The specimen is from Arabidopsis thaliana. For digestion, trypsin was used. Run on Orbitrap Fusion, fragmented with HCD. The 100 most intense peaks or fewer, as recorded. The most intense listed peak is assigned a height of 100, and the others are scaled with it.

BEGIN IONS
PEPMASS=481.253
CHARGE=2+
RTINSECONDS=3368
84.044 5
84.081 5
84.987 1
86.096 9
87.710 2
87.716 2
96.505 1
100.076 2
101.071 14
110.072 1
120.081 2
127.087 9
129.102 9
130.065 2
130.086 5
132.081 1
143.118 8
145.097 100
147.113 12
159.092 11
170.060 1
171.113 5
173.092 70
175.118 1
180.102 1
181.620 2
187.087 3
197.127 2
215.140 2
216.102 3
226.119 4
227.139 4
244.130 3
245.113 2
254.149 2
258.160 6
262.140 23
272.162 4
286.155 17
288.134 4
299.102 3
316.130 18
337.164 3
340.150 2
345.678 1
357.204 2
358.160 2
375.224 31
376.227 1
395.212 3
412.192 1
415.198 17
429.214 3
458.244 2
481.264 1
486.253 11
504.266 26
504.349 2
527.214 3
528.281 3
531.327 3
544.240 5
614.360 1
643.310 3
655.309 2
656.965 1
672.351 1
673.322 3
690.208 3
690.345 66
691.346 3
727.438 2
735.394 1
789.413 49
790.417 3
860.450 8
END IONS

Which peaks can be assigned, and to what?
y1+ +K at 147.113; y2+ +D at 262.140; y3+ +L at 375.224; y4+ +E at 504.266; y5+ +W at 690.345; y5++ at 345.678; y6+ +V at 789.413; y6++ at 395.212; y7+ +A at 860.450; b2+ +TA at 173.092; b3+ +V at 272.162; b4+ +W at 458.244; y1-H2O+ at 129.102; y1-NH3+ at 130.086; y2-H2O+ at 244.130; y2-NH3+ at 245.113; y4-H2O+ at 486.253; y5-NH3+ at 673.322; y5-NH3++ at 337.164; b3-H2O+ at 254.149; a2+ at 145.097; int(AV-CO) at 143.118; int(AV) at 171.113; int(VW-CO) at 258.160; int(VW) at 286.155; int(WE-CO) at 288.134; int(WE) at 316.130; int(ELD-H2O) at 340.150; int(ELD) at 358.160; int(VWE) at 415.198; int(WEL) at 429.214; int(VWEL) at 528.281; int(WELD) at 544.240; imm(E-H2O) at 84.044; imm(K-NH3) at 84.081; imm(L/I) at 86.096; imm(W) at 159.092; y3+ M+1 at 376.227; y5+ M+1 at 691.346; y6+ M+1 at 790.417

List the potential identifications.
TAVWELDK
Confidence: 0.99
Lower-ranked matches: n/a

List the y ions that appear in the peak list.
y1, y2, y3, y4, y5, y6 and y7.